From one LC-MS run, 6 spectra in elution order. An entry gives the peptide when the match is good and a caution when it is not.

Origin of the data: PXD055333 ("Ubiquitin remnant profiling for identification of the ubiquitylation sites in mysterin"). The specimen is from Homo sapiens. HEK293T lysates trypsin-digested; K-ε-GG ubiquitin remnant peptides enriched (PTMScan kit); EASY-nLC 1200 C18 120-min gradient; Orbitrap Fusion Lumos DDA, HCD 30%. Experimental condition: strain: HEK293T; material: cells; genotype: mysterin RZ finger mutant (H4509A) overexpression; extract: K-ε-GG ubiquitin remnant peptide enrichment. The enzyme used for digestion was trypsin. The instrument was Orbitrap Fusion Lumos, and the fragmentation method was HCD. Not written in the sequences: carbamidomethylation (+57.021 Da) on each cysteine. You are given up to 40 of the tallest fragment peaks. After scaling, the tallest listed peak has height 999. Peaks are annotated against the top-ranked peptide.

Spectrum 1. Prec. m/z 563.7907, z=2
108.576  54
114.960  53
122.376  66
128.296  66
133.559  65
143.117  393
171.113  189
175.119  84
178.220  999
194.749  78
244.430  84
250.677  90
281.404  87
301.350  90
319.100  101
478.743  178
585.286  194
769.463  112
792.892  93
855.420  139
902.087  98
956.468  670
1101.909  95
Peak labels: none made
Match: unknown

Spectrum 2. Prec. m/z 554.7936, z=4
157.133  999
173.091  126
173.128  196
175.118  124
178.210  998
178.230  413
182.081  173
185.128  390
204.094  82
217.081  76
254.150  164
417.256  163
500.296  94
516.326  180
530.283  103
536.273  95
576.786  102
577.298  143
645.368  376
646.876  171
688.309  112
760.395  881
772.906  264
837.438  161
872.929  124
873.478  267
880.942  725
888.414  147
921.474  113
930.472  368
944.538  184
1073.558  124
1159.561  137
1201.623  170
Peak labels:
157.133 → a2
173.091 → int(AT)
175.118 → y1
185.128 → b2
217.081 → int(SE)
417.256 → y2
516.326 → y3
645.368 → y4
760.395 → y5
772.906 → y12(2+)
873.478 → y6
880.942 → y14(2+)
921.474 → y15-H2O(2+)
930.472 → y15(2+)
1073.558 → y8
1201.623 → y9
Match: AIATVSENTKQEAIDEVK[+114.0429]R
Confidence: 99%
Elemental formula: C92H158N28O35 | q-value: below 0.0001 | Source protein: Rab GTPase-binding effector protein 1 (RABEP1, Q15276) | Position in protein: 90-108 | Residues whose order the peaks leave open: A1-I2, A3-T4, S6-E7, N8-K10, E12-A13

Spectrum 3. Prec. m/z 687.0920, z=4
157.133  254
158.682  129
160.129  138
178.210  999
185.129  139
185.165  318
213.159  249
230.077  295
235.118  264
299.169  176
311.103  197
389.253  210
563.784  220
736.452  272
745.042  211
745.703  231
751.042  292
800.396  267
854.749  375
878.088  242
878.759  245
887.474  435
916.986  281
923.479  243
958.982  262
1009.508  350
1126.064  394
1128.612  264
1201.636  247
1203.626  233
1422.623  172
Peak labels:
157.133 → a2
185.129 → b2
389.253 → y2
736.452 → y5
751.042 → y18(3+)
878.088 → y21(3+)
1126.064 → y18(2+)
1128.612 → y8
Match: LAYM[+15.9949]PHTFFIGDHANMFPHLK[+114.0429]K
Confidence: 80%

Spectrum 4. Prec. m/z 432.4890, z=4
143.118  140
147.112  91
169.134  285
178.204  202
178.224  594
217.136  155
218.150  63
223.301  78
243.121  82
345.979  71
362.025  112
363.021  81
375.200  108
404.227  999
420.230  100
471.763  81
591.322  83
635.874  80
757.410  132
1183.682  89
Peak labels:
147.112 → y1
217.136 → a2
218.150 → y2
420.230 → y4
757.410 → y7
1183.682 → y10
Match: LMGLEALK[+114.0429]SHIMAAK
Confidence: 85%
Elemental formula: C75H131N21O21S2 | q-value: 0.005 | Source protein: T-complex protein 1 subunit epsilon (CCT5, P48643) | Position in protein: 28-42 | Residues whose order the peaks leave open: L1-E5, A6-K8, S9-I11, M12-A13

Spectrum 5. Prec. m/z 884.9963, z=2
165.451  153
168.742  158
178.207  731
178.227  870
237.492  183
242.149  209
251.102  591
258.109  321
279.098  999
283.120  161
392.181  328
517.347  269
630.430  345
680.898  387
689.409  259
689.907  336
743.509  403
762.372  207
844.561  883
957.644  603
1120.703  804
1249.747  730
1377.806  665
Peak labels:
242.149 → int(IQ)
251.102 → a2
258.109 → int(QE)
279.098 → b2
392.181 → b3
517.347 → y3
630.430 → y4
680.898 → y10-NH3(2+)
689.409 → y10(2+)
689.907 → y10(2+) M+1
743.509 → y5
844.561 → y6
957.644 → y7
1120.703 → y8
1249.747 → y9
1377.806 → y10
Match: DYIQEYLTLLKK[+114.0429]K
Confidence: 50%
Next best: DYIQEYLTLLK[+114.0429]KK [45%]
Localization is not certain.
Source protein: E3 ubiquitin-protein ligase RNF213 (RNF213, Q63HN8) | Position in protein: 4148-4160

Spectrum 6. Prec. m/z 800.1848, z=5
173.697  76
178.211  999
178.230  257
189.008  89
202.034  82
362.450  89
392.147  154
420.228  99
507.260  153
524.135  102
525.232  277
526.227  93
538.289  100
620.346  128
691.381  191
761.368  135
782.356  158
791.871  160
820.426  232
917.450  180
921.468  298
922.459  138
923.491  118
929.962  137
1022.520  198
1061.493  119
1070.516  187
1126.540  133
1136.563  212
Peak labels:
392.147 → int(FDE)
420.228 → y3
507.260 → y4
525.232 → b5-H2O
620.346 → y5
691.381 → y6
820.426 → y7
921.468 → y8
1022.520 → y9
1061.493 → b18-NH3(2+)
1126.540 → b19(2+)
1136.563 → y10
Match: EAENVAFANK[+114.0429]DQHQLDTILFFDEANTTEAISCIK
Confidence: 90%
Elemental formula: C173H266N46O61S | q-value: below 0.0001 | Source protein: E3 ubiquitin-protein ligase RNF213 (RNF213, Q63HN8) | Position in protein: 2466-2499 | Residues whose order the peaks leave open: E1-L19, F20-A24, C32-K34